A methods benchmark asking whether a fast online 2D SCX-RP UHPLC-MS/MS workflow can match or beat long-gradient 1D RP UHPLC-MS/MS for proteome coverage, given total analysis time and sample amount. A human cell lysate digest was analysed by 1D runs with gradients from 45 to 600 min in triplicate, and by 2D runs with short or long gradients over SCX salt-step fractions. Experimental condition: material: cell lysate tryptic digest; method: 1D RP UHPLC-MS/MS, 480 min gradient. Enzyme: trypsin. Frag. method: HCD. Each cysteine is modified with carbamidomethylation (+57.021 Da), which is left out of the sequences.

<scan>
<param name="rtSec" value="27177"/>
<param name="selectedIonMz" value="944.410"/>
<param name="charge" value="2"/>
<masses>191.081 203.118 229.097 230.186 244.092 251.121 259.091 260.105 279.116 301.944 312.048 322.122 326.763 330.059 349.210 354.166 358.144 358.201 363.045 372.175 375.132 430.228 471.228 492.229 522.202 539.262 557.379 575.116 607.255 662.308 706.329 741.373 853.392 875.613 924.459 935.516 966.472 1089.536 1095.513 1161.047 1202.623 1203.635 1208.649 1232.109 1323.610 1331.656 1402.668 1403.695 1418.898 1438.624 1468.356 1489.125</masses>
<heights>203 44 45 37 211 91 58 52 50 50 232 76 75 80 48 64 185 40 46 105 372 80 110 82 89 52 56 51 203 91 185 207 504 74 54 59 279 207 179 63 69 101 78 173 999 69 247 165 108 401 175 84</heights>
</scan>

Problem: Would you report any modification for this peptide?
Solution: Yes, carbamylation on the N-terminus.

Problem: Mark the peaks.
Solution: {"y(4)": 492.229, "y(5) +D": 607.255, "y(6) +V": 706.329, "y(7) +F": 853.392, "y(8) +I": 966.472, "y(9) +E": 1095.513, "y(11) +PM": 1323.610, "y(11)++": 662.308, "y(12) +D": 1438.624, "b(1) +(carb)-F": 191.081, "b(2) +M": 322.122, "y(9)-H2O++": 539.262, "internal QD": 244.092, "internal MQ": 260.105, "internal PME": 358.144, "internal MQD": 375.132, "internal PMEI": 471.228}

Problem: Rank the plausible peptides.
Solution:
1. (carb)-FMQDPMEIFVDDETK (99%)

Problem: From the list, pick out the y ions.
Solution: y4, y5, y6, y7, y8, y9, y11 and y12.

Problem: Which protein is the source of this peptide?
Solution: Spliceosome RNA helicase DDX39B (DDX39B, Q13838), residues 242 to 256.